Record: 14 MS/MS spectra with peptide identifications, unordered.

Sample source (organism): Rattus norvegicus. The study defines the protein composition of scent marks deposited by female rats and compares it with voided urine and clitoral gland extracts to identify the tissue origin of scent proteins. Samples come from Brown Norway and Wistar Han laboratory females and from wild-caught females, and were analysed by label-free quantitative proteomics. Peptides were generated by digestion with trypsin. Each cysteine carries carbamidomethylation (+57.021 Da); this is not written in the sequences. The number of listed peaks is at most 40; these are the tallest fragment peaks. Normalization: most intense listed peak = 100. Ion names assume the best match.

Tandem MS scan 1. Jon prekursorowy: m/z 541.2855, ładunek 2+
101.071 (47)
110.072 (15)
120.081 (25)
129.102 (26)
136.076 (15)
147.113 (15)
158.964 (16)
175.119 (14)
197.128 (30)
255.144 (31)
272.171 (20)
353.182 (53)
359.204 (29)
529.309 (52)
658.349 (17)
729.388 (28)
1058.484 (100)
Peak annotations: y1 (175.119); y2 (272.171); y3 (359.204); y5 (529.309); y6 (658.349); y7 (729.388); b3 (353.182); y2-17 (255.144); a2 (197.128); imm(Q) (101.071)
Ranking: {"[-17.0265]-QLQAEGLSPR": "confident"}
Chemical formula: C46H76N14O16; Matched intensity: 60%; Bond coverage: 6 of 9; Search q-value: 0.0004; Neutral mass: 1080.556 Da; Order not fixed by the main ion series: Q1-Q3, G6-L7

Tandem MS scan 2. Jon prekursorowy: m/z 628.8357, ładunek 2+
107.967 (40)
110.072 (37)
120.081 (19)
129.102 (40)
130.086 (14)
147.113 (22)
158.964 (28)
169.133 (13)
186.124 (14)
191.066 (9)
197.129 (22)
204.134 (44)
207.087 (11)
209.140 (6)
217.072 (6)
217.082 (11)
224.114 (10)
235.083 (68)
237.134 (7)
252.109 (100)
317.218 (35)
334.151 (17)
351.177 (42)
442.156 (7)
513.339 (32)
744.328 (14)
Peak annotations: y1 (147.113); y2 (204.134); y3 (317.218); y5 (513.339); b2 (252.109); b3 (351.177); b6 (744.328); y1-18 (129.102); y1-17 (130.086); y2-18 (186.124); b2-17 (235.083); b3-17 (334.151); a2 (224.114); int. PV-28 (169.133); int. PV (197.129); int. HV-28 (209.140); int. HV (237.134); imm(H) (110.072)
Ranking: {"NHVYTEPVLGK": "confident"}
Chemical formula: C57H89N15O17; Matched intensity: 80%; Bond coverage: 6 of 10; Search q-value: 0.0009; Neutral mass: 1255.657 Da; Order not fixed by the main ion series: N1-H2, Y4-E6, P7-V8

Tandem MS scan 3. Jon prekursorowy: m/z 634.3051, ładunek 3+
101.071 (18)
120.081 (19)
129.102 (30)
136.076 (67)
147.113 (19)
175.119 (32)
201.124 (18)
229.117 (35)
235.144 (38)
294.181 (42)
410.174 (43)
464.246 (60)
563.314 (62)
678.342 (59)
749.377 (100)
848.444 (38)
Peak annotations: y1 (175.119); y4 (464.246); y5 (563.314); y6 (678.342); y7 (749.377); y8 (848.444); b3 (410.174); a2 (235.144); int. VT (201.124); imm(Q) (101.071); imm(Y) (136.076)
Ranking: {"VYM[+15.9949]LEGDTQVADVTTSR": "fairly confident"}
Chemical formula: C79H129N21O31S; Matched intensity: 79%; Bond coverage: 7 of 16; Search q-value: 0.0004; Neutral mass: 1899.893 Da; Order not fixed by the main ion series: V1-M3, L4-Q9, T14-S16

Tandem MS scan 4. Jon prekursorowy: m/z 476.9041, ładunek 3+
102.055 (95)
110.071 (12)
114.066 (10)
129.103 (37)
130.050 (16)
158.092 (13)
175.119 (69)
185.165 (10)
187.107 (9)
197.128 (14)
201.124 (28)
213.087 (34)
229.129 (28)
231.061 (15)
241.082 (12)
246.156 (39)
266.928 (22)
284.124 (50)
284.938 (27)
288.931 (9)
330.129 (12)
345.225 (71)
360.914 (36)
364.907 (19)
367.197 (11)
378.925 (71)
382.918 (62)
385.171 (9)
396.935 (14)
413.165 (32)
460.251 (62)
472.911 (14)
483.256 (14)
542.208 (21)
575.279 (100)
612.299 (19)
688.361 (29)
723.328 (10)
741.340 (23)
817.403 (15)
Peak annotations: y1 (175.119); y2 (246.156); y3 (345.225); y4 (460.251); y5 (575.279); y6 (688.361); y7 (817.403); b5 (483.256); b6 (612.299); b7 (741.340); y1-17 (158.092); y2-17 (229.129); b7-18 (723.328); int. PD (213.087); int. DD (231.061); int. APD (284.124); int. AEE (330.129); int. PDAE (413.165); int. PDAEE (542.208); imm(E) (102.055)
Ranking: {"KAPDAEELDDVAR": "confident"}
Chemical formula: C59H97N17O24; Matched intensity: 63%; Bond coverage: 8 of 12; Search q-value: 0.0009; Neutral mass: 1427.690 Da; Order not fixed by the main ion series: K1-A5

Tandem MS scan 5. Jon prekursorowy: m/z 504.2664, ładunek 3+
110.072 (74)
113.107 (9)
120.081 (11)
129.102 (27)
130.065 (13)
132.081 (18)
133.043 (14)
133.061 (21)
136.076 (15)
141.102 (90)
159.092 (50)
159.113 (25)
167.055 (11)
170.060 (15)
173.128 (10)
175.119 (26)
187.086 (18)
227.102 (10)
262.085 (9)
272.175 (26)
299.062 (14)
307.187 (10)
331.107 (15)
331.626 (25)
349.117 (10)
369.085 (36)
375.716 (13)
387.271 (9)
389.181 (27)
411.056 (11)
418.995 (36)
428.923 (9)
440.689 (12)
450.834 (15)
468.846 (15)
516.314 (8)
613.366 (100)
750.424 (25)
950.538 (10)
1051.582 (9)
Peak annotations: y1 (175.119); y3 (387.271); y4 (516.314); y5 (613.366); y5^2 (307.187); y6 (750.424); y6^2 (375.716); y8 (950.538); y9 (1051.582); a2 (272.175); int. CTS-18 (331.107); int. CTS (349.117); imm(H) (110.072); imm(C(cam)) (133.043); imm(W) (159.092)
Ranking: {"LWCTSLHPELVR": "confident"}
Chemical formula: C68H107N19O18S; Matched intensity: 44%; Bond coverage: 7 of 11; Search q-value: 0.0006; Neutral mass: 1509.777 Da; Order not fixed by the main ion series: L1-C3, S5-L6, L10-V11

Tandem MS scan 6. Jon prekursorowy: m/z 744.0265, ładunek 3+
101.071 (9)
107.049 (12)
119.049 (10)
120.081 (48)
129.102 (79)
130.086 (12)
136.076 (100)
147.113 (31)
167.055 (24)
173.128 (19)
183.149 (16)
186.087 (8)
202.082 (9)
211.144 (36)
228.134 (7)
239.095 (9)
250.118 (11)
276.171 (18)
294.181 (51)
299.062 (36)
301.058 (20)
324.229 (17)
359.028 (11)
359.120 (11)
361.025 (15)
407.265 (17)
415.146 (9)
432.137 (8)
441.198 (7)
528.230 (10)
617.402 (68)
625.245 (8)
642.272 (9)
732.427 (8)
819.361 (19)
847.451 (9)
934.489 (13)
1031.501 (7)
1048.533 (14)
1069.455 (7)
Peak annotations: y1 (147.113); y2 (294.181); y3 (407.265); y5 (617.402); y6 (732.427); y7 (847.451); y8 (934.489); y9 (1048.533); b2 (276.171); b7 (819.361); b9 (1069.455); y1-18 (129.102); y1-17 (130.086); y9-17 (1031.501); int. PL-28 (183.149); int. AN (186.087); int. NS (202.082); int. PL (211.144); int. LN (228.134); int. PLI (324.229); int. DDQ (359.120); int. SDDP (415.146); int. NSDD (432.137); int. DDPL (441.198); imm(Q) (101.071); imm(F) (120.081); imm(Y) (136.076)
Ranking: {"FKDDQANYSLNSDDPLIFK": "confident"}
Chemical formula: C100H148N24O34; Matched intensity: 77%; Bond coverage: 11 of 18; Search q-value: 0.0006; Neutral mass: 2229.058 Da; Order not fixed by the main ion series: F1-K2, D3-N7, Y8-S9, P15-L16

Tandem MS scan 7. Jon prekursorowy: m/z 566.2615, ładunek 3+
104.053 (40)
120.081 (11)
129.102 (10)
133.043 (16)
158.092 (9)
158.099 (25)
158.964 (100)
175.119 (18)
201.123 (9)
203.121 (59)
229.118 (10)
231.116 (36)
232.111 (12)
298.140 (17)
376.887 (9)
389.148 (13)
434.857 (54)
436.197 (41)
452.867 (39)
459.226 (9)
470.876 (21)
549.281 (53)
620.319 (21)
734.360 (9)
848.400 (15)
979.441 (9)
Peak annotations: y1 (175.119); y3 (436.197); y4 (549.281); y5 (620.319); y6 (734.360); y7 (848.400); y8 (979.441); b2 (231.116); b4 (459.226); y1-17 (158.092); a2 (203.121); int. VE-28 (201.123); int. VE (229.118); int. VEC (389.148); imm(M) (104.053); imm(C(cam)) (133.043)
Ranking: {"MVVECVMNNAICTR": "confident"}
Chemical formula: C67H117N21O22S4; Matched intensity: 55%; Bond coverage: 9 of 13; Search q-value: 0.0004; Neutral mass: 1695.763 Da; Order not fixed by the main ion series: M1-V2, V3-E4, C5-V6, C12-T13

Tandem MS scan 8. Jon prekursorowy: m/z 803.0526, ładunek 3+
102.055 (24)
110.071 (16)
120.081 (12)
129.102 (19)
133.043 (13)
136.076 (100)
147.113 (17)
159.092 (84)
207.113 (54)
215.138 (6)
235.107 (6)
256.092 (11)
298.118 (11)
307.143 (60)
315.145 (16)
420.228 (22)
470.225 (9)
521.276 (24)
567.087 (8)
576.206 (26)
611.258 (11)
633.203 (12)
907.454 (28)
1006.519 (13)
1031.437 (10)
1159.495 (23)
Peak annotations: y1 (147.113); y2 (307.143); y3 (420.228); y4 (521.276); y8 (907.454); y9 (1006.519); b2 (235.107); b8 (1031.437); b9 (1159.495); y1-18 (129.102); a2 (207.113); int. LT (215.138); int. WQ (315.145); imm(E) (102.055); imm(H) (110.071); imm(C(cam)) (133.043); imm(Y) (136.076); imm(W) (159.092)
Ranking: {"AYWQVHMDQLEVGSELTLCK": "fairly confident"}
Chemical formula: C106H163N27O33S2; Matched intensity: 84%; Bond coverage: 9 of 19; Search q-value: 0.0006; Neutral mass: 2406.136 Da; Order not fixed by the main ion series: A1-Y2, W3-D8, L10-E11, G13-L16

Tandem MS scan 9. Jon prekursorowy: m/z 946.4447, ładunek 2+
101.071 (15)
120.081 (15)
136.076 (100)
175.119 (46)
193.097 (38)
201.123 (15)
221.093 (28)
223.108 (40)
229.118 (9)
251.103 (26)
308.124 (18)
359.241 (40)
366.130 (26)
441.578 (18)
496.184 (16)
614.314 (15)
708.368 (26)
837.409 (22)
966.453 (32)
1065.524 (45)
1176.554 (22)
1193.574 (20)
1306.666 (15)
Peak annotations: y1 (175.119); y3 (359.241); y6 (708.368); y7 (837.409); y8 (966.453); y9 (1065.524); y10 (1193.574); y11 (1306.666); b2 (221.093); b3 (308.124); y10-17 (1176.554); a2 (193.097); int. DL-28 (201.123); int. YS-28 (223.108); int. DL (229.118); int. YS (251.103); int. SYD (366.130); imm(Q) (101.071); imm(Y) (136.076)
Ranking: {"GYSYDLQVEEAYDLAR": "confident"}
Chemical formula: C84H122N20O30; Matched intensity: 90%; Bond coverage: 10 of 15; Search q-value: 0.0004; Neutral mass: 1890.875 Da; Order not fixed by the main ion series: G1-Y2, Y4-D5, A11-D13, L14-A15

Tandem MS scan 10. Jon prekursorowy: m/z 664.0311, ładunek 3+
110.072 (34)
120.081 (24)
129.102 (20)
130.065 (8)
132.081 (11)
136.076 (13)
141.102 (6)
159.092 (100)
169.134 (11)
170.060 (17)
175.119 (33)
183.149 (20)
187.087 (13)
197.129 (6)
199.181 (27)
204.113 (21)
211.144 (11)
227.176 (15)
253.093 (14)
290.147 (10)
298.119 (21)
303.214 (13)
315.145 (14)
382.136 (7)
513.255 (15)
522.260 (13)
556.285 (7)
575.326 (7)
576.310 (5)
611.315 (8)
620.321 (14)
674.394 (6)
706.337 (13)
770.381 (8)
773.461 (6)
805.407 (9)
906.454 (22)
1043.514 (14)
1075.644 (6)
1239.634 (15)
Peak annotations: y1 (175.119); y2 (290.147); y6 (706.337); y7 (805.407); y8 (906.454); y9 (1043.514); y9^2 (522.260); y11 (1239.634); y11^2 (620.321); b2 (227.176); y9-18^2 (513.255); y11-18^2 (611.315); a2 (199.181); int. PV-28 (169.134); int. PI-28 (183.149); int. PV (197.129); int. PI (211.144); int. WQ (315.145); imm(H) (110.072); imm(W) (159.092)
Ranking: {"LLWQPIPVHTVSLSEDR": "confident"}
Chemical formula: C91H144N24O26; Matched intensity: 63%; Bond coverage: 8 of 16; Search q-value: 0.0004; Neutral mass: 1989.071 Da; Order not fixed by the main ion series: W3-I6, P7-V8, S12-E15

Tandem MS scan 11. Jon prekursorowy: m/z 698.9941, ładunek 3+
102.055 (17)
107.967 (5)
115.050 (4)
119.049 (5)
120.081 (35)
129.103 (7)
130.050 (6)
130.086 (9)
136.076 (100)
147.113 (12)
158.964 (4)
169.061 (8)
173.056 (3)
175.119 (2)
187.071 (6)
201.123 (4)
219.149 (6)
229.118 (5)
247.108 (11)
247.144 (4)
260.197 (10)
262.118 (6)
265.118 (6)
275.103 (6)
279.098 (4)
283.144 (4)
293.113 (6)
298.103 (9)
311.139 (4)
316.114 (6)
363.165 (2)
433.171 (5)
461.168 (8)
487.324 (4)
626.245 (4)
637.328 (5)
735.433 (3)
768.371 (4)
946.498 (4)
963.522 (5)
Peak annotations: y1 (147.113); y2 (260.197); y4 (487.324); y6 (735.433); y9 (963.522); b2 (187.071); b3 (316.114); b5 (626.245); y1-18 (129.103); y1-17 (130.086); y9-17 (946.498); b2-18 (169.061); b3-18 (298.103); b4-18 (461.168); a1 (102.055); int. GG (115.050); int. DG (173.056); int. VE-28 (201.123); int. FV-28 (219.149); int. VE (229.118); int. FV (247.144); int. FN (262.118); int. EY-28 (265.118); int. EY-18 (275.103); int. YD (279.098); int. YF-28 (283.144); int. EY (293.113); int. YF (311.139); int. NTF (363.165); imm(F) (120.081); imm(Y) (136.076)
Ranking: {"EGEYFVEYDGGNTFNILK": "fairly confident"}
Chemical formula: C96H135N21O32; Matched intensity: 87%; Bond coverage: 8 of 17; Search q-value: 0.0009; Neutral mass: 2093.960 Da; Order not fixed by the main ion series: E1-G2, Y4-F5, V6-D9, G10-N12, T13-F14, N15-I16

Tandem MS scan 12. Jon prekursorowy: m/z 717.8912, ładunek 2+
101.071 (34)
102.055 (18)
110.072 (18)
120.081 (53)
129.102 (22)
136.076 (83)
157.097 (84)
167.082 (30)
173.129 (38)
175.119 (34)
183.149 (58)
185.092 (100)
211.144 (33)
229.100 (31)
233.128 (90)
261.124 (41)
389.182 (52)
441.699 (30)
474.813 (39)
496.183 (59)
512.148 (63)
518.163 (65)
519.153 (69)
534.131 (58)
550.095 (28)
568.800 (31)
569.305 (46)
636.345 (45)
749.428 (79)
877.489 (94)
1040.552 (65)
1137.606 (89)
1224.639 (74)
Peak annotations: y1 (175.119); y5 (636.345); y6 (749.428); y7 (877.489); y8 (1040.552); y9 (1137.606); y9^2 (569.305); y10 (1224.639); b2 (211.144); a2 (183.149); int. PS-28 (157.097); int. PS-18 (167.082); int. PS (185.092); int. PY-28 (233.128); int. PY (261.124); int. PYQ (389.182); imm(Q) (101.071); imm(F) (120.081); imm(Y) (136.076)
Ranking: {"IPSPYQINFLSR": "confident"}
Chemical formula: C67H103N17O18; Matched intensity: 68%; Bond coverage: 7 of 11; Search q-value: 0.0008; Neutral mass: 1433.768 Da; Order not fixed by the main ion series: I1-P2, N8-S11

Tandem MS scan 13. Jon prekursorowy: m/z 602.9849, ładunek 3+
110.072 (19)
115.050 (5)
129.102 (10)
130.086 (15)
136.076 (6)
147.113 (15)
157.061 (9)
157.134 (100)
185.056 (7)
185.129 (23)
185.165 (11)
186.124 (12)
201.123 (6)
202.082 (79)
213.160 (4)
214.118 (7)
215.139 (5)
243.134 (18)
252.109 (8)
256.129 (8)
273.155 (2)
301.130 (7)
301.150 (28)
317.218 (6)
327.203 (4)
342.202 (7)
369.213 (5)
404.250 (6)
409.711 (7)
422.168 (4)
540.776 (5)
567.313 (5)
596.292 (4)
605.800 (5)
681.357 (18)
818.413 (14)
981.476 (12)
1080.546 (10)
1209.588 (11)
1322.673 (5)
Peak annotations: y1 (147.113); y3 (317.218); y4 (404.250); y5 (567.313); y6 (681.357); y7 (818.413); y7^2 (409.711); y8 (981.476); y9 (1080.546); y9^2 (540.776); y10 (1209.588); y11 (1322.673); b2 (185.129); y1-18 (129.102); y1-17 (130.086); y10-18^2 (596.292); a2 (157.134); int. VI-28 (185.165); int. NV-28 (186.124); int. LS (201.123); int. SN (202.082); int. VI (213.160); int. NV (214.118); int. IE-28 (215.139); int. IE (243.134); int. HN (252.109); int. YH (301.130); int. SNV (301.150); int. NVI (327.203); int. VIE (342.202); int. NYSG (422.168); imm(H) (110.072); imm(Y) (136.076)
Ranking: {"ALSNVIEVYHNYSGIK": "confident"}
Chemical formula: C82H127N21O25; Matched intensity: 92%; Bond coverage: 11 of 15; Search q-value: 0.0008; Neutral mass: 1805.933 Da; Order not fixed by the main ion series: A1-L2, S3-V5, G14-I15

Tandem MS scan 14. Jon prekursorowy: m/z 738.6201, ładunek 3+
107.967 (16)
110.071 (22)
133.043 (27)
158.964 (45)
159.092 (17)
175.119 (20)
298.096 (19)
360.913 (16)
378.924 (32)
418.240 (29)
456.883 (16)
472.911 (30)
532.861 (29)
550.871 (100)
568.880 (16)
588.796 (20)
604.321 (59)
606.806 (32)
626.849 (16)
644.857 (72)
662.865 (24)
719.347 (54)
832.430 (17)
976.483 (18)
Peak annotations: y1 (175.119); y4 (418.240); y5 (604.321); y6 (719.347); y7 (832.430); y9 (976.483); imm(H) (110.071); imm(C(cam)) (133.043); imm(W) (159.092)
Ranking: {"EDTM[+15.9949]CHCQCGSIDWTAAR": "fairly confident"}
Chemical formula: C86H132N28O33S4; Matched intensity: 35%; Bond coverage: 6 of 17; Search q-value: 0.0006; Neutral mass: 2212.838 Da; Order not fixed by the main ion series: E1-C9, G10-S11, T15-A17